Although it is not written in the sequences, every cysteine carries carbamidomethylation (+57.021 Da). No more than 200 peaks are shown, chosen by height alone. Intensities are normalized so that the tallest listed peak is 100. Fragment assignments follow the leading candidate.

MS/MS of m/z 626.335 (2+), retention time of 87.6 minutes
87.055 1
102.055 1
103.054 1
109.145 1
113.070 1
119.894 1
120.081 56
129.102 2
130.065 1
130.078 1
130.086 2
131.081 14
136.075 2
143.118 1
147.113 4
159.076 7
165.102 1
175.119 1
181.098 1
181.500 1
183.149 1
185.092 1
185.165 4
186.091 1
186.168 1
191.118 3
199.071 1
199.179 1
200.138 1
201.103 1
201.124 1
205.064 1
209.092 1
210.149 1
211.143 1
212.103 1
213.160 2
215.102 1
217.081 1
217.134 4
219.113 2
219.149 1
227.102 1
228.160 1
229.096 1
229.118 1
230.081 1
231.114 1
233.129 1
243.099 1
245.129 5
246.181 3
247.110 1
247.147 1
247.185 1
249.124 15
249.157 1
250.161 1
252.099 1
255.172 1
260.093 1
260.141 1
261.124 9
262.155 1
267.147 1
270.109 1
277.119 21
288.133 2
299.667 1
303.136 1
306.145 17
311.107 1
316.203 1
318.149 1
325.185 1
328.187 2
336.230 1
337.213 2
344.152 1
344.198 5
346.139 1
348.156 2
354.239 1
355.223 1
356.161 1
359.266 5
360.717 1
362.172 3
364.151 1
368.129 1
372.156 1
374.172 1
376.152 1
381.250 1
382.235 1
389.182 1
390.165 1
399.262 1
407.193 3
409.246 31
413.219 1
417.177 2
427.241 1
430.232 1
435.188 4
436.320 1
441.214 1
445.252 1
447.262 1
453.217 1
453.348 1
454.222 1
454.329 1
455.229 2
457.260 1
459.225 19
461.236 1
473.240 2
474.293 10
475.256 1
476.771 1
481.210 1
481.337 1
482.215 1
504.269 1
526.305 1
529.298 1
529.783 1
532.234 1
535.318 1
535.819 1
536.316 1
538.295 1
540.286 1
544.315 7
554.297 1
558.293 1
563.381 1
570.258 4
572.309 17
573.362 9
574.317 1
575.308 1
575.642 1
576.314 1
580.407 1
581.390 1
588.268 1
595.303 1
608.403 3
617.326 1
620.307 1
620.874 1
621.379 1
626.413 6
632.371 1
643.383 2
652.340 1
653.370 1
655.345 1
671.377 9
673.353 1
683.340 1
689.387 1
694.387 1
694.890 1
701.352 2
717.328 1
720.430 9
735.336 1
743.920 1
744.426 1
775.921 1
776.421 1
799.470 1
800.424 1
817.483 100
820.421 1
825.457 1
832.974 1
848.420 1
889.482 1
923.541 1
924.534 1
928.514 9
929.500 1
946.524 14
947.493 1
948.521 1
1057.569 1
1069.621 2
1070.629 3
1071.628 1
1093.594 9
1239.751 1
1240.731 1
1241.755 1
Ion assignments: y1 +K = 147.11 | y2 +V = 246.18 | y3 +I = 359.27 | y4 +D = 474.29 | y5 +V = 573.36 | y6 +F = 720.43 | y6^2+ = 360.72 | y7 +P = 817.48 | y7^2+ = 409.25 | y8 +E = 946.52 | y9 +F = 1093.59 | b2 +SA = 159.08 | b3 +F = 306.15 | b4 +E = 435.19 | y1-H2O = 129.10 | y1-NH3 = 130.09 | y7-H2O = 799.47 | y8-H2O = 928.51 | y8-NH3 = 929.50 | y9-H2O^2+ = 538.30 | b3-H2O = 288.13 | b4-H2O = 417.18 | a2 = 131.08 | a4 = 407.19 | p-H2O^2+ = 617.33 | internal IV-CO = 185.17 | internal AF-CO = 191.12 | internal DI-CO = 201.12 | internal EP-H2O = 209.09 | internal IV = 213.16 | internal VD = 215.10 | internal PF-CO = 217.13 | internal AF = 219.11 | internal FV-CO = 219.15 | internal EP = 227.10 | internal DI = 229.12 | internal PF = 245.13 | internal FV = 247.15 | internal FE-CO = 249.12 | internal FE = 277.12 | internal VDI = 328.19 | internal PFV = 344.20 | internal AFE = 348.16 | internal FEP-H2O = 356.16 | internal FVD = 362.17 | internal FEP = 374.17 | internal PFVD = 459.23 | internal EPFV = 473.24 | internal FVDI = 475.26 | internal PFVDI = 572.31 | internal PFVDIV = 671.38 | immonium E = 102.06 | immonium F = 120.08 | internal IV-CO iso1 = 186.17 | y2 iso1 = 247.19
Likeliest peptide: SAFEPFVDIVK, 99%
Mods: none; Elemental formula: C60H90N12O17; Calculated mass: 1250.6547 Da; Explained intensity: 80%; Bond coverage: 9 of 10; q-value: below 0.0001; Protein: Uncharacterized protein (KIW84_062023, A0A9D4W675); Protein's organism: Pisum sativum; Measured neutral mass: 1250.655 Da; Residues whose order the peaks leave open: S1-A2

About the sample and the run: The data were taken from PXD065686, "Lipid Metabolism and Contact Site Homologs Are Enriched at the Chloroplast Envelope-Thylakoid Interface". organism=Lathyrus oleraceus. The sample: material: chloroplast membrane fraction; extract: sucrose gradient membrane fraction, in-gel tryptic digest. The proteins were cleaved with trypsin. Spectrometer: Orbitrap Eclipse.